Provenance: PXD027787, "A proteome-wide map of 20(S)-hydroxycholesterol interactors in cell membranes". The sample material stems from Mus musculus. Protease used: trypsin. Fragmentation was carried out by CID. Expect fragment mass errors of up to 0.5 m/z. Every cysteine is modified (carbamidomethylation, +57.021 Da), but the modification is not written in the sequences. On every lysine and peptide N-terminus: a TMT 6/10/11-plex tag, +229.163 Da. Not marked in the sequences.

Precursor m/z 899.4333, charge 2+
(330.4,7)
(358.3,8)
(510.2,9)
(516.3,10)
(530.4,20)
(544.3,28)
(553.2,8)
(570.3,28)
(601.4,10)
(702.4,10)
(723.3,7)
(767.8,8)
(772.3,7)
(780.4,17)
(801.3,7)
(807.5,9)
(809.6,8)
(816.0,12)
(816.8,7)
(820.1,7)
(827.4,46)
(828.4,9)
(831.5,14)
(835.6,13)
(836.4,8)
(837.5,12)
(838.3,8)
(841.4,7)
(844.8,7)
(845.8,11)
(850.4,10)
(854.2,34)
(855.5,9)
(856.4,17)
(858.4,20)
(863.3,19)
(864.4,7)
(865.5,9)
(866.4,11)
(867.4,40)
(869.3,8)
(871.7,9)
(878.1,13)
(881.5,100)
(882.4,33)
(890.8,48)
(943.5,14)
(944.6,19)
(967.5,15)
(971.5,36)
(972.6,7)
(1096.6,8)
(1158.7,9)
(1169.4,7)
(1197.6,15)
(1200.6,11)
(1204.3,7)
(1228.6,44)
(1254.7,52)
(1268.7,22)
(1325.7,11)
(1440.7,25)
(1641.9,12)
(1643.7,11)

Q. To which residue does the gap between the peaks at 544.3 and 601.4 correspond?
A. That is a gap of 57.1, so it matches glycine (G) (residue mass 57.0).

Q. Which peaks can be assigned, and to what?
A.
- 570.3: y5
- 827.4: y7
- 1197.6: y10
- 1254.7: y11
- 1440.7: y13
- 358.3: b1
- 544.3: b3
- 601.4: b4
- 858.4: b6
- 971.5: b7
- 1228.6: b9
- 1325.7: b10
- 553.2: y5-NH3
- 841.4: b6-NH3
- 330.4: a1
- 516.3: a3
- 943.5: a7
- 1200.6: a9
- 890.8: precursor-H2O²⁺
- 828.4: y7 M+1
- 972.6: b7 M+1

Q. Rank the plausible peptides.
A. QGEGPCLPCPPNSR
How sure: firm, 99%

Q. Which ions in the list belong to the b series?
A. b1, b3, b4, b6, b7, b9 and b10.